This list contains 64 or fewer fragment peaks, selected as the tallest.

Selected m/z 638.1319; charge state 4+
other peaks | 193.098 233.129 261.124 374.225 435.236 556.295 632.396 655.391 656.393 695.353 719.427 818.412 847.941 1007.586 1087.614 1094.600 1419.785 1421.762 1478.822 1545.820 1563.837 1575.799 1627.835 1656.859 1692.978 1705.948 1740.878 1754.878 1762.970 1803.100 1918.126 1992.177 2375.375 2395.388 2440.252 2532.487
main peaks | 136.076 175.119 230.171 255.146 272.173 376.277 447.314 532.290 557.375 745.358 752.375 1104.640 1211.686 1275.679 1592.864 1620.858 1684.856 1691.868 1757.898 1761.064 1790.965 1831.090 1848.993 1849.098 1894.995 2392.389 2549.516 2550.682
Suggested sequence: (+229.16)-DTLK(+229.16)K(+229.16)GPSSTGASGQAK(+229.16)
Confidence: 90%
Chemical formula: C99[13C]16H197N25[15N]4O34; Theoretical neutral mass: 2548.4996 Da; Error: -0.4 ppm; Intensity explained: 13%; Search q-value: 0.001; Neutral mass: 2548.498 Da
What each peak is: 230.171 -> tag ion, 376.277 -> y1, 447.314 -> y2, 632.396 -> y4, 719.427 -> y5, 1803.100 -> a12, 1831.090 -> b12, 1918.126 -> b13, 2549.516 -> precursor

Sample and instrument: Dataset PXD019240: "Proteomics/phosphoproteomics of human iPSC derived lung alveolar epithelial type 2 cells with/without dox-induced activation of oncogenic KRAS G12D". The specimen is from Homo sapiens. The sample: strain: iPSC line with NKX2-1 GFP and SFTPC tdTomato reporters; material: iPSC-derived alveolar epithelial type 2 cells; genotype: doxycycline-inducible KRAS G12D in AAVS1; extract: whole proteome; tmt mix: doxycycline vs vehicle. The proteins were cleaved with trypsin. Analysis was carried out on Q Exactive HF-X. Fragment peaks have been charge-reduced to 1+ wherever their charge could be determined.